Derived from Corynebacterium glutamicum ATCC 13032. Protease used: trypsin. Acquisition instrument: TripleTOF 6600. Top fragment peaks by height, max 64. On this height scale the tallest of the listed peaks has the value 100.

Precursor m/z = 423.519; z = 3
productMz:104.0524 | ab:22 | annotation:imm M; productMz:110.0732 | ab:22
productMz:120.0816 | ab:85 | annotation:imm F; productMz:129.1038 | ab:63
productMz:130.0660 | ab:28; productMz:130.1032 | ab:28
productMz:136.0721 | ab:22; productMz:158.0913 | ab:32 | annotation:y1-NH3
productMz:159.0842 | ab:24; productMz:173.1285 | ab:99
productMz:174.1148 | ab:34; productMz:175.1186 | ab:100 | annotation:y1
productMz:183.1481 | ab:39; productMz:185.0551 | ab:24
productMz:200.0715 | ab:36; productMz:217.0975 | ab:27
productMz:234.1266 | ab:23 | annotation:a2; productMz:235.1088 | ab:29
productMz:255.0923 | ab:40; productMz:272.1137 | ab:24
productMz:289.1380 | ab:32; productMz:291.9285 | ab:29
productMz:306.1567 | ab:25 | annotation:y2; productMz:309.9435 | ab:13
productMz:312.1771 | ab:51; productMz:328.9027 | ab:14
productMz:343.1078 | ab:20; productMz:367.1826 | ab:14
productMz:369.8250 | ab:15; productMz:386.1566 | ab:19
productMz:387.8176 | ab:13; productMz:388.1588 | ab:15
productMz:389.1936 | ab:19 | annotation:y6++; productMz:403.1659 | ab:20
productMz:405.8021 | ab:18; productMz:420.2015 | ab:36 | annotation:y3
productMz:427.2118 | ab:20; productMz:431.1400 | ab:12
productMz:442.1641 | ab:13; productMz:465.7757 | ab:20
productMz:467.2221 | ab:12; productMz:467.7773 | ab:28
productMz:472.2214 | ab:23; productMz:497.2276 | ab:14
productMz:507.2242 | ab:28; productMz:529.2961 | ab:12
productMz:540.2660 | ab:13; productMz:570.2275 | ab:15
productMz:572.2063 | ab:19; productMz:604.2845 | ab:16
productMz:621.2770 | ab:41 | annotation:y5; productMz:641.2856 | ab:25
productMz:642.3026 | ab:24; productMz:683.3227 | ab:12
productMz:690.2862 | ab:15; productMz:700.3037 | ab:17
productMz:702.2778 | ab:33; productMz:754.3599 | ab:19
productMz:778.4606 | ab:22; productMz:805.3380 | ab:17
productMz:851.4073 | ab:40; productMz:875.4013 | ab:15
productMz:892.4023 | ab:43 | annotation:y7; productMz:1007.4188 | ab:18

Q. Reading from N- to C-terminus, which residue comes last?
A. Arginine [R].

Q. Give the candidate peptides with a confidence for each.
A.
#1 NFDDRNSNMR: confident, 99%

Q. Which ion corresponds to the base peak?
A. Ion y1 is the peak at m/z 175.1186: the last residue (R), charge 1+.

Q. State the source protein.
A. TPR-repeat-containing protein (Cgl1409, Q8NQM5), residues 111 to 120.

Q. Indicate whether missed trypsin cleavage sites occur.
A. 1, namely after R5.